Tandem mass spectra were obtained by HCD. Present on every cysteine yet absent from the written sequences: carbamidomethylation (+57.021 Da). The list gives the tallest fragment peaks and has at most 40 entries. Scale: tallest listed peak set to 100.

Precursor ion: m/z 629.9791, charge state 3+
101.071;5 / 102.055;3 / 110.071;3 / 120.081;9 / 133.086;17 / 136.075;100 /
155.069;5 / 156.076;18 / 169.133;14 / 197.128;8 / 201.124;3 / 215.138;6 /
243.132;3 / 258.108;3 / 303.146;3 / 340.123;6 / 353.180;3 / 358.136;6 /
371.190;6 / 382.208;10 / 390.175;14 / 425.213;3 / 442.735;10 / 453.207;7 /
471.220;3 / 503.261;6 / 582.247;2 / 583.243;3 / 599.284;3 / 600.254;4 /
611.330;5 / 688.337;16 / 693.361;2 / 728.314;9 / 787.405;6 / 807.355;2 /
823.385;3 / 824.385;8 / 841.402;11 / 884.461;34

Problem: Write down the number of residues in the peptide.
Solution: Its length is 16 residues.

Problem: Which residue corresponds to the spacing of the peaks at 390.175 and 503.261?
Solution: That is a gap of 113.086, so it matches leucine or isoleucine (L/I) (residue mass 113.084).

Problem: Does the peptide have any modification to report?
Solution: No modifications to list.

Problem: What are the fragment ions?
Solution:
  156.076 y1 +H
  303.146 y2 +F
  390.175 y3 +S
  503.261 y4 +I
  688.337 y6 +NA
  787.405 y7 +V
  884.461 y8 +P
  442.735 y8^2
  358.136 b3 +ENN
  471.220 b4 +I
  600.254 b5 +E
  728.314 b6 +Q
  841.402 b7 +I
  243.132 y4-18^2
  340.123 b3-18
  453.207 b4-18
  582.247 b5-18
  583.243 b5-17
  823.385 b7-18
  824.385 b7-17
  102.055 a1
  169.133 int PV-28
  197.128 int PV
  201.124 int IS
  258.108 int EQ
  353.180 int IEQ-18
  371.190 int IEQ
  382.208 int PVNA
  101.071 Q immonium
  110.071 H immonium
  120.081 F immonium
  136.075 Y immonium

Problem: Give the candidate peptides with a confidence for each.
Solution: ENNIEQIYPVNAISFH
Probability: 99%

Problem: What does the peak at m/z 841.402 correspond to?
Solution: The m/z 841.402 peak is b7, meaning the first 7 residues (ENNIEQI), charge 1+.

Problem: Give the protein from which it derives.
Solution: Mitotic checkpoint protein BUB3 (BUB3, O43684), residues 228 to 243.

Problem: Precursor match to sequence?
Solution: The error is -0.4 ppm relative to the theoretical m/z of 629.9794.

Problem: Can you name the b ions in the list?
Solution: b3, b4, b5, b6 and b7.